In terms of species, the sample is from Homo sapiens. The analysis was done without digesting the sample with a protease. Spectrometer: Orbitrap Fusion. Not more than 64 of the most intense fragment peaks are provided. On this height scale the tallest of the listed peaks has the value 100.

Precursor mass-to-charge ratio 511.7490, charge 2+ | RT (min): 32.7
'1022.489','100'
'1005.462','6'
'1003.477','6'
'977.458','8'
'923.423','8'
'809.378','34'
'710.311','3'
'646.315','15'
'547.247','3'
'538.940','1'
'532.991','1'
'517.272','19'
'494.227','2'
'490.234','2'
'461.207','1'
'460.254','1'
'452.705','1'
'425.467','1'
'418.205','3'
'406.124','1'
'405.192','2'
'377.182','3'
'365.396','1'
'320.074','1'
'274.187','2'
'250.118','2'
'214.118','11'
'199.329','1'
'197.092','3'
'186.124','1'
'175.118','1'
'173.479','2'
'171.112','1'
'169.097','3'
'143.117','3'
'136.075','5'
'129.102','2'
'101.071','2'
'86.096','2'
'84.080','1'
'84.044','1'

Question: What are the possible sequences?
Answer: VNYEGADRV
Posterior probability: 99%
Also possible: none

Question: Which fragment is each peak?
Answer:
  274.187 y2
  460.254 y4
  517.272 y5
  646.315 y6
  809.378 y7
  405.192 y7²⁺
  923.423 y8
  214.118 b2
  377.182 b3
  197.092 b2-NH3
  186.124 a2
  1022.489 precursor
  84.044 immonium E-H2O
  136.075 immonium Y

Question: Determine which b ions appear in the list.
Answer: b2 and b3.

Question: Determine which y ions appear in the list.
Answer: y2, y4, y5, y6, y7 and y8.

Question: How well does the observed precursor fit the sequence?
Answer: From the calculated m/z, 511.7487, an error of +0.6 ppm follows.